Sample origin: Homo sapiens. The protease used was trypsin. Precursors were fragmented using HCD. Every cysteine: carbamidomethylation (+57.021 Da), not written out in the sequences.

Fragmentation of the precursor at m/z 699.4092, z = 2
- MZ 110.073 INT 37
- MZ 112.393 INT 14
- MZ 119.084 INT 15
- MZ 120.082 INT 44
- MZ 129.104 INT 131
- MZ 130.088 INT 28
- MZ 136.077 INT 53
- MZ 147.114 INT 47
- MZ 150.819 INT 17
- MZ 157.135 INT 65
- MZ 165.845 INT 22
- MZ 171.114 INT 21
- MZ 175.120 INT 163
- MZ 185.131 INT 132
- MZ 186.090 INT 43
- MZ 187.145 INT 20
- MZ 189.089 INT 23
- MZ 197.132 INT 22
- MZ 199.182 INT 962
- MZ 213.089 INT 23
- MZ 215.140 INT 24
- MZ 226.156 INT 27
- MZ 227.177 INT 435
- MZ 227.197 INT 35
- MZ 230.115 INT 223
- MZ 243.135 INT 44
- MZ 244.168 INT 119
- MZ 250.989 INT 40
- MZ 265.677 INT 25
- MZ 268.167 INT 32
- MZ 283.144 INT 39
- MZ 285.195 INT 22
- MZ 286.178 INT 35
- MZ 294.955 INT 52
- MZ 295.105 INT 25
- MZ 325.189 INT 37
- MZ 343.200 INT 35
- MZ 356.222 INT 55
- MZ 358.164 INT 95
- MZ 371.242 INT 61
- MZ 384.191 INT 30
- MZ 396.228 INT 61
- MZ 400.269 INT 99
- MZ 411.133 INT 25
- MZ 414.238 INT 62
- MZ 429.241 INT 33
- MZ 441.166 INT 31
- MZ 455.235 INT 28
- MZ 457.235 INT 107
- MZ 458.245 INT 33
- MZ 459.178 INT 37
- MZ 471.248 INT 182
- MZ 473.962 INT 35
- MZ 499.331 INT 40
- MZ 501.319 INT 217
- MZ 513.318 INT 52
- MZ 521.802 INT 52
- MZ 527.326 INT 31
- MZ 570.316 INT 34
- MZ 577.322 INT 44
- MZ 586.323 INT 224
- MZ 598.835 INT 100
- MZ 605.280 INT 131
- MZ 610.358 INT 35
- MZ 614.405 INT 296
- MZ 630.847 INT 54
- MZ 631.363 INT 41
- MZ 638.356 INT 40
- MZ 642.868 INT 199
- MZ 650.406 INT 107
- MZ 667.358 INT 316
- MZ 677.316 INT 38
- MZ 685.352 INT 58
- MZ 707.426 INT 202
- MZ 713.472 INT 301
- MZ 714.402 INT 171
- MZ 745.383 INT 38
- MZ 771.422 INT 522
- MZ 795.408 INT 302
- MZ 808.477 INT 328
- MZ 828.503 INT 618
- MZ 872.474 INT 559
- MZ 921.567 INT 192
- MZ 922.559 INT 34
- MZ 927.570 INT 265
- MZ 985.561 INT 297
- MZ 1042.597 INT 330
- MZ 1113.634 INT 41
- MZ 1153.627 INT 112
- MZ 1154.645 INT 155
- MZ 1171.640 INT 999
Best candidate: IIEN(+0.98)VDVITRPK
Chance of being right: 99%
Close rivals: none close
Molecular formula: C62H108N16O20
Mass error: +8.1 ppm
Neutral mass: 1396.804 Da
Peaks accounted for: y1-H2O (129.104); y1-NH3 (130.088); y1 (147.114); IT-CO internal (187.145); IT-H2O internal (197.132); a2 (199.182); IT internal (215.140); y2-H2O (226.156); b2 (227.177); IE internal (243.135); y2 (244.168); b3 (356.222); IEN(+0.98) internal (358.164); ITR internal (371.242); y3 (400.269); DVIT internal (429.241); IEN(+0.98)V internal (457.235); EN(+0.98)VD internal (459.178); b4 (471.248); y4 (501.319); y9++ (521.802); b5 (570.316); y10-H2O++ (577.322); y10++ (586.323); y5 (614.405); y11++ (642.868); b6 (685.352); y6 (713.472); y7 (828.503); y8 (927.570); y9 (1042.597); y10-H2O (1153.627); b10 (1154.645); y10 (1171.640)